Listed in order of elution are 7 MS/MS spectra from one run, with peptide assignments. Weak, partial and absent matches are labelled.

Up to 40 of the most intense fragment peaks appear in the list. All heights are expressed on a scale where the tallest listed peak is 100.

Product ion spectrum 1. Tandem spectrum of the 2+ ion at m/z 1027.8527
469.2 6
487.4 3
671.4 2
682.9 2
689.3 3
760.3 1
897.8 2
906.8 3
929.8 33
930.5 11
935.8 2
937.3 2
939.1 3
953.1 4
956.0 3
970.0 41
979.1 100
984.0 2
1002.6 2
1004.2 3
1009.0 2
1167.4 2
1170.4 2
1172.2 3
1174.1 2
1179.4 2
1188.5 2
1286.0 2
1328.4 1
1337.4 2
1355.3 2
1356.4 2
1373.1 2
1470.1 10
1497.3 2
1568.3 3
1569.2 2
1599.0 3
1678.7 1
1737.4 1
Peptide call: SGRQESDEDS(ph)DS(ph)DQPSR
Reliability: 95%
Runners-up: none in contention
Ion assignments: {"979.1": "precursor-H3PO4²⁺", "1470.1": "b13-H3PO4", "469.2": "y4-H2O", "953.1": "y8-H3PO4", "956.0": "y15²⁺", "1004.2": "b9", "1568.3": "b13", "906.8": "y15-H3PO4²⁺", "1188.5": "b11-H3PO4", "1569.2": "b13 M+1", "1355.3": "b12-H3PO4", "1356.4": "b12-H3PO4 M+1"}

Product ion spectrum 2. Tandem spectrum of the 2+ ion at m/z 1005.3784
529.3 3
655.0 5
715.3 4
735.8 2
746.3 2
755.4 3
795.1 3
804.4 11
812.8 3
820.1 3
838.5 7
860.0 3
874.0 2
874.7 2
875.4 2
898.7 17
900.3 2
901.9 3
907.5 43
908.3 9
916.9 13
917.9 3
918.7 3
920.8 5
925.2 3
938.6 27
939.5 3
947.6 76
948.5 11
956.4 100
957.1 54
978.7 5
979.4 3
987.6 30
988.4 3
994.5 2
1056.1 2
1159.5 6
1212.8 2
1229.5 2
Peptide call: GTEDGSGSPHS(ph)PPHLC(cam)S(ph)K
Reliability: 20%
Runners-up: GTEDGS(ph)GS(ph)PHSPPHLC(cam)SK (20%); GTEDGSGS(ph)PHS(ph)PPHLC(cam)SK (20%); GTEDGSGS(ph)PHSPPHLC(cam)S(ph)K (15%); another sequence or form (25%)
Ion assignments under the best match: {"956.4": "precursor-H3PO4²⁺", "907.5": "b10-H2O", "987.6": "y8-H3PO4", "804.4": "y14²⁺ or y6-NH3", "655.0": "y11-H3PO4²⁺", "925.2": "b10", "755.4": "y14-H3PO4²⁺", "988.4": "y8-H3PO4 M+1", "529.3": "b6-H2O", "994.5": "b11-H3PO4"}

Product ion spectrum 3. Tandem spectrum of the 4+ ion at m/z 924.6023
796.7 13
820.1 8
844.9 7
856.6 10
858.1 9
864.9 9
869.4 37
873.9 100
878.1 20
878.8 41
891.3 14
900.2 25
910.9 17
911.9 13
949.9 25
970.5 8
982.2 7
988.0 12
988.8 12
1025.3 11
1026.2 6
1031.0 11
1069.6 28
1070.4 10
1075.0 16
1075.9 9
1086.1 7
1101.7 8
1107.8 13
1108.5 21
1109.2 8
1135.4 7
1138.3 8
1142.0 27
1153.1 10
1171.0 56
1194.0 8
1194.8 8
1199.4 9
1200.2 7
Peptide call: VSSTDDEDTC(cam)QAGC(cam)TEDDETS(ph)HSDRDIDNNVK
Reliability: 30%
Runners-up: VSSTDDEDTC(cam)QAGC(cam)TEDDETSHS(ph)DRDIDNNVK (25%); VSSTDDEDTC(cam)QAGC(cam)TEDDET(ph)SHSDRDIDNNVK (10%); VSSTDDEDTC(cam)QAGC(cam)T(ph)EDDETSHSDRDIDNNVK (5%); another sequence or form (30%)
Ion assignments under the best match: {"878.8": "b16²⁺", "900.2": "precursor-H3PO4⁴⁺", "1194.0": "y20²⁺", "970.5": "y16²⁺"}

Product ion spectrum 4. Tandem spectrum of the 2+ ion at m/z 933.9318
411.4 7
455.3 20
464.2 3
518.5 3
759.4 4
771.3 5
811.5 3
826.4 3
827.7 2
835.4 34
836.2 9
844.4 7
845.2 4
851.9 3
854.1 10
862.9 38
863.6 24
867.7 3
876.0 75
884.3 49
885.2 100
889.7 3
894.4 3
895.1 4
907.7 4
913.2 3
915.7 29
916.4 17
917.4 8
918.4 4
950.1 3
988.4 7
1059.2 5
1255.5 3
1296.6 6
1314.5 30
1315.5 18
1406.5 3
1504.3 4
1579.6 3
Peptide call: RNTT(ph)PTGAAPPAGMTSTR
Reliability: 80%
Runners-up: RNT(ph)TPTGAAPPAGMTSTR (5%); another sequence or form (15%)
Ion assignments under the best match: {"885.2": "precursor-H3PO4²⁺", "1314.5": "y14", "455.3": "b4-H3PO4", "1315.5": "y14 M+1", "988.4": "y10", "1296.6": "y14-H2O", "1059.2": "y11", "464.2": "y4", "1579.6": "y16-NH3", "950.1": "b9", "1406.5": "b15-H3PO4", "1255.5": "b13-NH3"}

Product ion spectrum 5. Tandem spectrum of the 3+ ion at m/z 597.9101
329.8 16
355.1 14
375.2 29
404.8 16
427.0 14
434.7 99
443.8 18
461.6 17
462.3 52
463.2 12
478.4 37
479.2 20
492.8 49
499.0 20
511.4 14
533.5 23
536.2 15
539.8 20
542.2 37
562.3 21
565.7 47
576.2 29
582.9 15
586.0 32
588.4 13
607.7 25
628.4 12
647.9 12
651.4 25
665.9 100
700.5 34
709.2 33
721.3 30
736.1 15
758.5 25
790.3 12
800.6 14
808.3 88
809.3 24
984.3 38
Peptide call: GRSS(ph)GAC(cam)DISQMSAER
Reliability: 50%
Runners-up: GRS(ph)SGAC(cam)DISQMSAER (50%)
Ion assignments under the best match: {"665.9": "b12²⁺", "808.3": "y7", "462.3": "y4", "492.8": "b9²⁺", "565.7": "precursor-H3PO4³⁺", "984.3": "b9", "700.5": "b13-H2O²⁺", "709.2": "b13²⁺", "721.3": "y6", "375.2": "y3", "576.2": "y5-NH3", "443.8": "b9-H3PO4²⁺", "461.6": "y8²⁺", "404.8": "y7²⁺", "329.8": "b7-H3PO4²⁺", "536.2": "b10²⁺", "463.2": "y4 M+1"}

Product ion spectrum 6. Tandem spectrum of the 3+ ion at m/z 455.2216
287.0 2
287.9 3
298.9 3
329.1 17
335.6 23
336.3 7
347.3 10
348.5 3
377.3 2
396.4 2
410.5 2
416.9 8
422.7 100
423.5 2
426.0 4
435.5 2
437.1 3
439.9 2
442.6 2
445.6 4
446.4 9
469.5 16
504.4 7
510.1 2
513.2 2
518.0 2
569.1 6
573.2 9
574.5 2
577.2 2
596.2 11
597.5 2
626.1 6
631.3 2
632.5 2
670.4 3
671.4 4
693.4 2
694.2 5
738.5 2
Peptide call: LNRET(ph)PPFPGR
Reliability: 99%
Runners-up: none in contention
Ion assignments: {"422.7": "precursor-H3PO4³⁺", "335.6": "y6²⁺", "329.1": "y3", "469.5": "b8-H3PO4²⁺", "596.2": "b5-H3PO4", "347.3": "b6-H3PO4²⁺", "573.2": "y5", "694.2": "b5", "670.4": "y6", "298.9": "b5-H3PO4²⁺", "377.3": "y7-H3PO4²⁺"}

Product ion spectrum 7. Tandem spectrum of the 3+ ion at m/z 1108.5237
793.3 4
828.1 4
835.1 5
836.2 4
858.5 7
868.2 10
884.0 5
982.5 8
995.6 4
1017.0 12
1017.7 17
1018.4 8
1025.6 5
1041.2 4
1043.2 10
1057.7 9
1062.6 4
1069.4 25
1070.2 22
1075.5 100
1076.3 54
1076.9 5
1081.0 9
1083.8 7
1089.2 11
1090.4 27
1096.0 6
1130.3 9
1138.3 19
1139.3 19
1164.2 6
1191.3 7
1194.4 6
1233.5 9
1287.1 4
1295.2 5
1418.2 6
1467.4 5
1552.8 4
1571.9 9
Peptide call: YSEPRGSPERAVLET(ph)PSTQGQDGSPESLIR
Reliability: 20%
Runners-up: YSEPRGS(ph)PERAVLETPSTQGQDGSPESLIR (20%); YSEPRGSPERAVLETPS(ph)TQGQDGSPESLIR (5%); YS(ph)EPRGSPERAVLETPSTQGQDGSPESLIR (5%); another sequence or form (50%)
Ion assignments under the best match: {"1076.3": "precursor-H3PO4³⁺", "868.2": "b15-H2O²⁺ or y16-H2O²⁺", "1233.5": "b22²⁺", "1571.9": "y15 or b14", "858.5": "y8"}

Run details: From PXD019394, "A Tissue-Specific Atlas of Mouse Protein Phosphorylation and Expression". The sample originates from Mus musculus. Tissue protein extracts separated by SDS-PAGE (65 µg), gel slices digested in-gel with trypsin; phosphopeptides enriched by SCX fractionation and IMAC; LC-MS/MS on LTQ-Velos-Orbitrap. The sample: run type: fraction series; material: testis; extract: phosphopeptides, SCX-IMAC enrichment; fraction: 10. Cleavage enzyme: trypsin. Peptide fragmentation: CID. The fragment scans are low resolution (about ±0.5 m/z).